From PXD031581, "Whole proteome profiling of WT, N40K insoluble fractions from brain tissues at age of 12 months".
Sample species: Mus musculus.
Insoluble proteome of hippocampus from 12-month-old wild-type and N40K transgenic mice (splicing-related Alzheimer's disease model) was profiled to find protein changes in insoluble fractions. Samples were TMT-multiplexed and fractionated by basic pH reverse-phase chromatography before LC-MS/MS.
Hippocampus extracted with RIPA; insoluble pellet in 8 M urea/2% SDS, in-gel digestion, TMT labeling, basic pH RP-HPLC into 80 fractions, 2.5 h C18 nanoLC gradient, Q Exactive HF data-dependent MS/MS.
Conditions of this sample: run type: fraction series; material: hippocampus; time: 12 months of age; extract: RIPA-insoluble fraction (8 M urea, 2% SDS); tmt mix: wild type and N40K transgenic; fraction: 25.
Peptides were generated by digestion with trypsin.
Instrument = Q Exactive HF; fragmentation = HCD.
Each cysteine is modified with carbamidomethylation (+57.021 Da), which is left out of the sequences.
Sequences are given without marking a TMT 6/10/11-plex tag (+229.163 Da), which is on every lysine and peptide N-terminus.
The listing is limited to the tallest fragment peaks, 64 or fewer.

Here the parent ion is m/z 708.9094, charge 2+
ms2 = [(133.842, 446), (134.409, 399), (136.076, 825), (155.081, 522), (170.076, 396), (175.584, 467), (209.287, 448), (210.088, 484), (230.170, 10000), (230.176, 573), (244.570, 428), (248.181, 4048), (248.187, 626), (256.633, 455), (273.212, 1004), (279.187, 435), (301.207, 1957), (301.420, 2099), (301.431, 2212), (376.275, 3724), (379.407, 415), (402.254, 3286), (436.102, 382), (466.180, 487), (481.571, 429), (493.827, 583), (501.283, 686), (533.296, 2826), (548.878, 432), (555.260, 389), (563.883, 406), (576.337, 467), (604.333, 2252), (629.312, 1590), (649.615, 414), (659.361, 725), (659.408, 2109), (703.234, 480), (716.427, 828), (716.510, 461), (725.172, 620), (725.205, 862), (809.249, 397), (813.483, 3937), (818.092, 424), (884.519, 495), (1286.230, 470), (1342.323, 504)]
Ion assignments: y1 +K at 376.275; y3 +PW at 659.408; y4 +G at 716.427; y5 +P at 813.483; y6 +A at 884.519; b1 +A at 301.207; b2 +T at 402.254; b3 +M at 533.296; b4 +A at 604.333; a1 at 273.212; a4 at 576.337; whole tag at 230.170
Peptide matches:
1. ATMAPGPWK, probability 0.99
Mods: only the fixed ones; Theoretical neutral mass: 1415.8001 Da; Mass error: +2.9 ppm; Matched intensity: 56%; Backbone bonds with an ion: 7 of 8; Residues whose order the peaks leave open: P7-W8